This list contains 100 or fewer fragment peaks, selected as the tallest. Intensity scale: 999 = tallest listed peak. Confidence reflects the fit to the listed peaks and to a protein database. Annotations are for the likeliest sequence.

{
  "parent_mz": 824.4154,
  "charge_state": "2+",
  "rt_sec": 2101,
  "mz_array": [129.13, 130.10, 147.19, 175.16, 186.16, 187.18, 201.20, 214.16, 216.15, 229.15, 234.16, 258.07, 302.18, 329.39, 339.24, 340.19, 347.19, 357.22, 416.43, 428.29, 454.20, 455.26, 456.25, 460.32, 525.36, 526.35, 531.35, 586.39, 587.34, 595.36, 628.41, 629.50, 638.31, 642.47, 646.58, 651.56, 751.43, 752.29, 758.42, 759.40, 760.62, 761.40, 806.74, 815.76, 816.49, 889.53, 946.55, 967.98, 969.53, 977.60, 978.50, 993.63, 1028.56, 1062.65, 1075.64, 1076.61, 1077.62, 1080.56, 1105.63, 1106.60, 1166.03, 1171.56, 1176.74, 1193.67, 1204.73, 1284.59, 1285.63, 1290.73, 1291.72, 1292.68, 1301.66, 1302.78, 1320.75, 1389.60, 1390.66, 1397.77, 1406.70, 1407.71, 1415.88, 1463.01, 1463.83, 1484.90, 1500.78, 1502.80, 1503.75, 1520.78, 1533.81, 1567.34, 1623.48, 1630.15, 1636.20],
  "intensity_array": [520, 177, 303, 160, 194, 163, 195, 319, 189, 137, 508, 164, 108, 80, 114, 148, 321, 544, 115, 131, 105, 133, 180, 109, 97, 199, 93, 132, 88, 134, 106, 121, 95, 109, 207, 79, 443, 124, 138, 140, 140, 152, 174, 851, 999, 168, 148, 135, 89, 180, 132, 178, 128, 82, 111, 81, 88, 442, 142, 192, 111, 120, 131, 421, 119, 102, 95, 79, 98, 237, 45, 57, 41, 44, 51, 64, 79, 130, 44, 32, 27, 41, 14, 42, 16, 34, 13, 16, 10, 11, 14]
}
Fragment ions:
129.13 y1-H2O
147.19 y1
214.16 a2
216.15 y2-H2O
234.16 y2
339.24 b3-H2O
340.19 b3-NH3
347.19 y3
357.22 b3
454.20 b4-H2O
455.26 b4-NH3
460.32 y4
525.36 b5-H2O
526.35 b5-NH3
531.35 y5
646.58 y12 2+
651.56 b12 2+
751.43 b14 2+ or y14-H2O 2+
760.62 y14 2+
815.76 precursor-H2O 2+
969.53 b9-NH3
977.60 y9
978.50 y9 isotope
1105.63 y10
1171.56 b11-NH3
1176.74 y11
1284.59 b12-NH3
1285.63 b12-NH3 isotope
1291.72 y12
1301.66 b12
1389.60 y13-NH3
1397.77 b13-NH3
1406.70 y13
1484.90 b14-NH3
1502.80 y14-NH3
1503.75 y14-NH3 isotope
Rank 1: QLDDAKEGEMALLSK, probability 99%
Mods: none
Precursor error: -1.4 ppm
Cleavages seen: 11 of 14
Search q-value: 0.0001
Source protein: Family with sequence similarity 184, member A (Fam184a, E9PW83)
Location: 346-360
Organism: Mus musculus
Measured neutral mass: 1646.816 Da

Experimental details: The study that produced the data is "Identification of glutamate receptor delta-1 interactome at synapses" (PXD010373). The sample was sourced from Mus musculus. Sample conditions: strain: Swiss; material: brain synaptic membrane fraction; time: postnatal day 15; extract: immunoprecipitation, on-bead tryptic digest. Digestion protease: trypsin. Instrument: Orbitrap Fusion Lumos; fragmentation: HCD. The fragment scans are low resolution (about ±0.5 m/z).